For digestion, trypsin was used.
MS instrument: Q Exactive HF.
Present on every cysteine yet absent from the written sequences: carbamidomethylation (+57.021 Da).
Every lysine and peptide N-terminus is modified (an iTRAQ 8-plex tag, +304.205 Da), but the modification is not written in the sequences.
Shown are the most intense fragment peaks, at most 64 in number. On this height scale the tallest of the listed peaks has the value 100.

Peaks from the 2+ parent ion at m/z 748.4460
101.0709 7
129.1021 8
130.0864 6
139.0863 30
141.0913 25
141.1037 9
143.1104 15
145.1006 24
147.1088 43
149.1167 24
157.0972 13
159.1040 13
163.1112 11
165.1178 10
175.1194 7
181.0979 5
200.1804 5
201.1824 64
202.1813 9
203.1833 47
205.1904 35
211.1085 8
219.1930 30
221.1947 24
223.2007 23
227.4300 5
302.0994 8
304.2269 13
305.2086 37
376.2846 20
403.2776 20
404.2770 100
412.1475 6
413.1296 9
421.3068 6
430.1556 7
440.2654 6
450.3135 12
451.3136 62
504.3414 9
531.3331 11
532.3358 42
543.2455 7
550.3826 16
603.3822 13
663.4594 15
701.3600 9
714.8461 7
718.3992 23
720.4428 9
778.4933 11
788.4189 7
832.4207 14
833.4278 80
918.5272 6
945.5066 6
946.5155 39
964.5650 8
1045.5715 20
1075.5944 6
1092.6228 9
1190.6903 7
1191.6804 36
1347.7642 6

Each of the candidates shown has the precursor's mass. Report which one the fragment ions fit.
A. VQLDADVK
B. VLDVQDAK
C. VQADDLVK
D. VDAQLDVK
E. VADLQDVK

Option C. Ion matches (b and y): 8 for A, 4 for B, 13 for C, 8 for D and 6 for E.

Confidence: secure, 99%
Matched peaks:
m/z 404.2770: b(1)
m/z 833.4278: b(5)
m/z 451.3136: y(1)
m/z 532.3358: b(2)
m/z 946.5155: b(6)
m/z 305.2086: tag ion
m/z 718.3992: b(4)
m/z 376.2846: a(1)
m/z 1045.5715: b(7)
m/z 550.3826: y(2)
m/z 663.4594: y(3)
m/z 603.3822: b(3)
m/z 778.4933: y(4)
m/z 504.3414: a(2)
m/z 1092.6228: y(7)
m/z 701.3600: b(4)-NH3
m/z 964.5650: y(6)
m/z 101.0709: imm Q
m/z 430.1556: internal-QADD
m/z 1075.5944: y(7)-NH3